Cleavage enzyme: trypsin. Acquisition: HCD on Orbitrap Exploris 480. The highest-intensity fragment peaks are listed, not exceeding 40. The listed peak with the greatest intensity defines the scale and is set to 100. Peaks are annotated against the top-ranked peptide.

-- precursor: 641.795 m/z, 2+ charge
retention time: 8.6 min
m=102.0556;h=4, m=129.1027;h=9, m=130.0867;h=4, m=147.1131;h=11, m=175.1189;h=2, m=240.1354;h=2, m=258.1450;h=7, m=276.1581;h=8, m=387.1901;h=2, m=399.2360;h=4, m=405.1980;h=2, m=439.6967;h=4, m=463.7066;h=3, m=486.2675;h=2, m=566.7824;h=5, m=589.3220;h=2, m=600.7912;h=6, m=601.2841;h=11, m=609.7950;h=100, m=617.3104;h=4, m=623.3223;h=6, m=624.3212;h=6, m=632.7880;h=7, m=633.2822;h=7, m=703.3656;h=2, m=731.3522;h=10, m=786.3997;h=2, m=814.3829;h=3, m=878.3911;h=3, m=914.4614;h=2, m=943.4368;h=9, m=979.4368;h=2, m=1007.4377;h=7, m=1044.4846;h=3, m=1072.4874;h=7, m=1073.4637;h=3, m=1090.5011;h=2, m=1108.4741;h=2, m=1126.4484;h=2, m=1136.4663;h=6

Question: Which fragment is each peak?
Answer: 147.1131 (y1), 276.1581 (y2), 405.1980 (y3), 399.2360 (b3), 486.2675 (b4), 617.3104 (b5), 731.3522 (b6), 878.3911 (b7), 439.6967 (b7^2), 1007.4377 (b8), 1136.4663 (b9), 129.1027 (y1-H2O), 130.0867 (y1-NH3), 258.1450 (y2-H2O), 387.1901 (y3-H2O), 1108.4741 (y9-H2O), 943.4368 (b8-CH4SO), 979.4368 (a8), 609.7950 (parent-CH4SO^2), 632.7880 (parent-H2O^2), 633.2822 (parent-NH3^2), 102.0556 (immonium E)

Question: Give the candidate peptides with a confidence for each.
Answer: RIESMNM[+15.9949]EEK
Match probability: 0.99
Close rivals: none close

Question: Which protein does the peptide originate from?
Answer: Transcription termination/antitermination protein NusG (nusG, A0A6N7ILP4, Desulfofundulus thermobenzoicus), residues 26 to 35 (other genes whose proteins hold it: 1).

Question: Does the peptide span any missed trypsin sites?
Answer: Yes, 1: after R1.

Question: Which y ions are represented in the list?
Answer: y1, y2 and y3.

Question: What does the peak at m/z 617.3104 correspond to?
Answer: The peak at m/z 617.3104 is b5: the first 5 residues (RIESM), charge 1+.